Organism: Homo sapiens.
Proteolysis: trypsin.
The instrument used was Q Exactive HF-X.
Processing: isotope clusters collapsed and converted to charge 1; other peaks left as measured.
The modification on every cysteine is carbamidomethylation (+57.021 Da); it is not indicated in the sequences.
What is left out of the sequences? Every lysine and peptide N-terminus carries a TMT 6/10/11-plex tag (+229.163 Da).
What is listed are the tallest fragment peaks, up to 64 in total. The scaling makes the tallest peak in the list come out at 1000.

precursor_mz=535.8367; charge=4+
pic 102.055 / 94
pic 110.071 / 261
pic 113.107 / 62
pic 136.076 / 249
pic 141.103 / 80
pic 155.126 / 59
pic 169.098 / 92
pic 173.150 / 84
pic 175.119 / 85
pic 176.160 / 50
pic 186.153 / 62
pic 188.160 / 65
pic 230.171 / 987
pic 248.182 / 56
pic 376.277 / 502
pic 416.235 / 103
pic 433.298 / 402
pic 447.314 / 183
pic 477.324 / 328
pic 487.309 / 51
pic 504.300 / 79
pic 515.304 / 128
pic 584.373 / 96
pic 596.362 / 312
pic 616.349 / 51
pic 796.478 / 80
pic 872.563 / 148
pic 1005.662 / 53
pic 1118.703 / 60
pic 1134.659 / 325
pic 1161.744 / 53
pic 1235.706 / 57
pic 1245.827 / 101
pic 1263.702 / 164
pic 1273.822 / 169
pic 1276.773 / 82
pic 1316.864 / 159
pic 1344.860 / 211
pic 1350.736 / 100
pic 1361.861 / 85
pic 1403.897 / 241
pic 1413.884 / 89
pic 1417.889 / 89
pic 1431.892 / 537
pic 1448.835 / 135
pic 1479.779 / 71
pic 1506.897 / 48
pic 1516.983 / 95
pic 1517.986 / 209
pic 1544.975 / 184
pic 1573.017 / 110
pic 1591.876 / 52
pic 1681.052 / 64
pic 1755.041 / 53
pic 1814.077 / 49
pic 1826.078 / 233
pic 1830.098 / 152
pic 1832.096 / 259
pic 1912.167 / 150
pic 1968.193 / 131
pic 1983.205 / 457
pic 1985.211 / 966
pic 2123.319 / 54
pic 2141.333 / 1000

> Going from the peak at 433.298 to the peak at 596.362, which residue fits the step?
Taking the difference yields 163.064, in agreement with tyrosine (Y), residue mass 163.063.

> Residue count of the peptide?
It has 12 residues.

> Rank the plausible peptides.
- SGKKGQASLYGK (99%)

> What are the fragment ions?
  136.076 immonium Y
  230.171 tag ion
  376.277 y1
  433.298 y2
  596.362 y3
  796.478 y5
  1245.827 a6
  1273.822 b6
  1316.864 a7
  1344.860 b7
  1403.897 a8
  1413.884 b8-H2O
  1431.892 b8
  1516.983 a9
  1544.975 b9

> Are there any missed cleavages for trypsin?
2 in total, after K3 and K4.

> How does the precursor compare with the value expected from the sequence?
From the calculated m/z, 535.8370, an error of -0.5 ppm follows.